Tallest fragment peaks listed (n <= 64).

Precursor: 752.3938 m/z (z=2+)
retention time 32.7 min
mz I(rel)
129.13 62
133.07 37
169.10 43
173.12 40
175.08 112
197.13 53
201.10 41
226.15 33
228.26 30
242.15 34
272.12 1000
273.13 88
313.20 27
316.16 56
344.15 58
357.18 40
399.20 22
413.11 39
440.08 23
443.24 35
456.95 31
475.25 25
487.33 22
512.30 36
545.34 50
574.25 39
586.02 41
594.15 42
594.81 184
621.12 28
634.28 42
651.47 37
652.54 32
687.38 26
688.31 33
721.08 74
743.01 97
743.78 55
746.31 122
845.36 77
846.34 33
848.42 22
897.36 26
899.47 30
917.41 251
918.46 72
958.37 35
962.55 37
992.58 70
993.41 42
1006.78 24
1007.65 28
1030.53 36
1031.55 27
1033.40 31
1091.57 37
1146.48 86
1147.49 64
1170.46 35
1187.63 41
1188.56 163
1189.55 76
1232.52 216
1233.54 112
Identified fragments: 175.08 (y1 +R), 272.12 (y2 +P), 746.31 (y7), 845.36 (y8 +V), 992.58 (y9 +F), 1091.57 (y10 +V), 1188.56 (y11 +P), 594.81 (y11^2), 316.16 (b3 +SDI), 413.11 (b4 +P), 512.30 (b5 +V), 1232.52 (b12), 743.01 (precursor-H2O^2), 846.34 (y8 iso1), 993.41 (y9 iso1), 1189.55 (y11 iso1), 1233.54 (b12 iso1)
Shortlist:
1) SDIPVFVGSSKDPR | 0.99
Mods: none
Molecular formula: C66H106N18O22
Calculated monoisotopic mass: 1502.7729 Da
Bonds covered: 7 of 13
Residues the ladder does not order: S1-I3, G8-D12

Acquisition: Proteins were digested with trypsin. Acquisition: HCD on Orbitrap Fusion. Fragments were measured at unit resolution, so match them within 0.5 m/z.